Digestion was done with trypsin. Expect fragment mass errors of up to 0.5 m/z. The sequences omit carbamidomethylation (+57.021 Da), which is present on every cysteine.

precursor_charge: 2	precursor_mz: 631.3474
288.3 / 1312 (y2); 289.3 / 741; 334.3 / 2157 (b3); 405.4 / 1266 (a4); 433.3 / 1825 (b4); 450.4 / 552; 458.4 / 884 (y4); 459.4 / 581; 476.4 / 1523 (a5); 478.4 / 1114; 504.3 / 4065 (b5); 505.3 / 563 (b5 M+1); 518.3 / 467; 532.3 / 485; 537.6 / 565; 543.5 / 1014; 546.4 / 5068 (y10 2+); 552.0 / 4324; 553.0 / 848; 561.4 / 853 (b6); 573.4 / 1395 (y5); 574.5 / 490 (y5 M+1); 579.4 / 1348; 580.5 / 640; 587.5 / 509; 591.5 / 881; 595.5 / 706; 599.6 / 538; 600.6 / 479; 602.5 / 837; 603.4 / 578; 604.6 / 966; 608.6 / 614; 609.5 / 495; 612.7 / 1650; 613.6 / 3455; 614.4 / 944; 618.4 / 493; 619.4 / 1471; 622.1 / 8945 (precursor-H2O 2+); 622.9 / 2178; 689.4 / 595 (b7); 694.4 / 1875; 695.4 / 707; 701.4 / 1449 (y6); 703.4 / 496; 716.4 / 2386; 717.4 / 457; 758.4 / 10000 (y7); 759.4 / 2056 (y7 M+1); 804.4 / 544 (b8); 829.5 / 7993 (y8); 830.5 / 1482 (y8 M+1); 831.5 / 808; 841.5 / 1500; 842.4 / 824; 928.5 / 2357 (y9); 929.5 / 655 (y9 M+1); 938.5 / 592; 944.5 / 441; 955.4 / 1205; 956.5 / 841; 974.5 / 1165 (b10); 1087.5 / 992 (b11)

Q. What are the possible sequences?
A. GLYVAGQDGILR
Assignment confidence: 0.99